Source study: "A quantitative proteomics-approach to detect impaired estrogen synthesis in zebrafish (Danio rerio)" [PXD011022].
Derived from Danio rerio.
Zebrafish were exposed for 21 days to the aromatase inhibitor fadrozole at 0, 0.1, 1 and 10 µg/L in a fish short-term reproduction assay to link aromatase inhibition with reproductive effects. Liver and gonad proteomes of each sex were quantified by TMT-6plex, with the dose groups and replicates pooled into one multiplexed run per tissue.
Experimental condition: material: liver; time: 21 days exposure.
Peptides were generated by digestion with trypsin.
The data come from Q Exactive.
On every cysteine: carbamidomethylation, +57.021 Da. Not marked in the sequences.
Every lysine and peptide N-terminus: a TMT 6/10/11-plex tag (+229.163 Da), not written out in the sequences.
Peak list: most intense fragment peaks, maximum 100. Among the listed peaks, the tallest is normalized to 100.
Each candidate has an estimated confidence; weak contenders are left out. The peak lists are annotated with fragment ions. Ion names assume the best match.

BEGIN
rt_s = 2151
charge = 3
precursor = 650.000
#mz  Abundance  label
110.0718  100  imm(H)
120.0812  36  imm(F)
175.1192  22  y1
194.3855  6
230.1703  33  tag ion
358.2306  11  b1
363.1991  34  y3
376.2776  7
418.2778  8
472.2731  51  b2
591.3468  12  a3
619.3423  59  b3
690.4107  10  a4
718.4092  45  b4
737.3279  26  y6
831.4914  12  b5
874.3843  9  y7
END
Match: QNFVLTAAHCVDTSR (confidence 0.99)
Formula: C80[13C]4H135N24[15N]O26S; Protein match: pancreatic elastase (cela1.6, Q6AZC0); Residues: 66-80; Observed mass: 1946.978 Da; Order not shown by the fragments: T6-A8, C10-D12, T13-S14